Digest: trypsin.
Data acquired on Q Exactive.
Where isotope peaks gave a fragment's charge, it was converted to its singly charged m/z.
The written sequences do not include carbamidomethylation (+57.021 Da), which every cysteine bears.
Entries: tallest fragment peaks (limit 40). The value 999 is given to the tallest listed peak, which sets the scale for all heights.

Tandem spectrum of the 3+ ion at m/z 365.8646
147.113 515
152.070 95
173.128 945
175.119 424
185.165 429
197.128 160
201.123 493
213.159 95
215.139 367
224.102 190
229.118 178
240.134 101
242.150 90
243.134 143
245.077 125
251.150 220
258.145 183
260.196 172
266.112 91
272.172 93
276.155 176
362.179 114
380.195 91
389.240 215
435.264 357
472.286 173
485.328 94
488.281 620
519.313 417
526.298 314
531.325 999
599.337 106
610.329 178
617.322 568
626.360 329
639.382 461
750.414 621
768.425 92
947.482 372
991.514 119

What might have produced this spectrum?
- NNVELHIEK (very high)

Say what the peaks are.
147.11 y1; 258.15 y2-H2O; 276.16 y2; 362.18 internal ELH-H2O; 380.20 internal ELH; 389.24 y3; 526.30 y4; 639.38 y5; 750.41 y6-H2O; 768.43 y6

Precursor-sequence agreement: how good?
m/z calculated: 365.8646. Resulting error: 0.0 ppm.